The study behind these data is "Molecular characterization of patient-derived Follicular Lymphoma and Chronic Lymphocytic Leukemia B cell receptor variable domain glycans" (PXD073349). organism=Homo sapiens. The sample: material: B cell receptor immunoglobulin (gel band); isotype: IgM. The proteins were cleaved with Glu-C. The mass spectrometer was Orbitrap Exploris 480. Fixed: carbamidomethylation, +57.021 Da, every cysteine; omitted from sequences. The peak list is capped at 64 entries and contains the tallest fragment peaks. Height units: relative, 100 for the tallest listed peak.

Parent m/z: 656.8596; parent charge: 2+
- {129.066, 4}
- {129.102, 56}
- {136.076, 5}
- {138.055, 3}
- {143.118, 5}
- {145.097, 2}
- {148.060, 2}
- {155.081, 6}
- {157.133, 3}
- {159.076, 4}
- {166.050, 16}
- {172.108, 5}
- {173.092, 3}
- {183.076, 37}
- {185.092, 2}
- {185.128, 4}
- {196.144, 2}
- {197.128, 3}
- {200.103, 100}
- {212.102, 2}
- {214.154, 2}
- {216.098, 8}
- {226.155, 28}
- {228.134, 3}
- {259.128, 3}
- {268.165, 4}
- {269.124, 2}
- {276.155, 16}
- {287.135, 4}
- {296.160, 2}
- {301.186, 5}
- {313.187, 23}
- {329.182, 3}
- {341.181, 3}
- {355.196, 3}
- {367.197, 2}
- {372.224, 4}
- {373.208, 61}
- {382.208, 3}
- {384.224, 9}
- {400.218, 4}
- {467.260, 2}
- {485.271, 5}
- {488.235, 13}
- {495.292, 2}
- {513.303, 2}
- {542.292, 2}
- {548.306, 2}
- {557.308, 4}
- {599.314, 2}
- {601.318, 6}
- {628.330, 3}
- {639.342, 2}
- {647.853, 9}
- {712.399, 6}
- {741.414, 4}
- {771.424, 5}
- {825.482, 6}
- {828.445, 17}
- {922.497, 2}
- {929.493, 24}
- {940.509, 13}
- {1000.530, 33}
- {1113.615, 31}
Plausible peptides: {"AQIATGGIIDPKE": 0.99}
Modified residues: none; Formula: C57H97N15O20; Theoretical neutral mass: 1311.7034 Da; Error: +0.9 ppm; Explained intensity: 80%; Backbone bonds with an ion: 11 of 12; Species: Homo sapiens; Observed mass: 1311.705 Da; Order not fixed by the main ion series: A1-Q2
Fragment assignments:
AT-CO internal: 145.097
y1+: 148.060
AT-H2O internal: 155.081
IA-CO internal: 157.133
TG internal: 159.076
a2+: 172.108
AT internal: 173.092
b2-NH3+: 183.076
IA internal: 185.128
b2+: 200.103
TGG internal: 216.098
PK internal: 226.155
GGI internal: 228.134
y2-NH3+: 259.128
y2+: 276.155
ATGG internal: 287.135
b3-NH3+: 296.160
b3+: 313.187
TGGI internal: 329.182
DPK internal: 341.181
y3-H2O+: 355.196
b4-NH3+: 367.197
y3+: 373.208
b4+: 384.224
b5-H2O+: 467.260
b5+: 485.271
y4+: 488.235
b6+: 542.292
y11-H2O++: 548.306
y11++: 557.308
b7+: 599.314
y5+: 601.318
precursor-H2O++: 647.853
b8+: 712.399
y7+: 771.424
b9+: 825.482
y8+: 828.445
b10-H2O+: 922.497
y9+: 929.493
b10+: 940.509
y10+: 1000.530
y11+: 1113.615